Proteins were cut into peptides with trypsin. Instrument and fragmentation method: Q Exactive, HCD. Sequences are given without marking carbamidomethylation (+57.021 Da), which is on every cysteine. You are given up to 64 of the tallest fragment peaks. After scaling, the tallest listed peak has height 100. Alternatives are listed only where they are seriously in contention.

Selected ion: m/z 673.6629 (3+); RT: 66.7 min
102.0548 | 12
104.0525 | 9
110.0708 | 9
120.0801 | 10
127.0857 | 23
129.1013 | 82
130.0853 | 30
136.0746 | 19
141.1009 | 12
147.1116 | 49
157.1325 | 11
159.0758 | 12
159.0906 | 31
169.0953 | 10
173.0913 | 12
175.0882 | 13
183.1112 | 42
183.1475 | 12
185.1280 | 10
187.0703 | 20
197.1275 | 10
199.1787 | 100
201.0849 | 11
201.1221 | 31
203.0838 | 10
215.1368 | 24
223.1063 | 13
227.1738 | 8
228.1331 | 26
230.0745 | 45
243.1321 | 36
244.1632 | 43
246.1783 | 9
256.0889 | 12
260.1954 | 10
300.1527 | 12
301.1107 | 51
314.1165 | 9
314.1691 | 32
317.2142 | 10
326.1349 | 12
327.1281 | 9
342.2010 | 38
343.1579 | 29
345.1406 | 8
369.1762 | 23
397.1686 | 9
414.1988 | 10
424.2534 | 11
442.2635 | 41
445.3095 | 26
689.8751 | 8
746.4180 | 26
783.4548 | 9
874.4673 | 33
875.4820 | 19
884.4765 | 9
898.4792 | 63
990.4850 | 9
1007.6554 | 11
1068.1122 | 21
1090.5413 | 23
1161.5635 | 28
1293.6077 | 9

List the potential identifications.
INDALEAMATDGAWDKAVK
Certainty: 0.99
Other contenders: none in contention

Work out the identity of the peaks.
y1	147.11
y2	246.18
y3	317.21
y4	445.31
y6	746.42
y8	874.47
y10	1090.54
y11	1161.56
b2	228.13
b3	343.16
b4	414.20
y1-18	129.10
y1-17	130.09
b3-17	326.13
b4-17	397.17
int DAL	300.15
int NDA	301.11
int ALE	314.17
imm(E)	102.05
imm(M)	104.05
imm(W)	159.09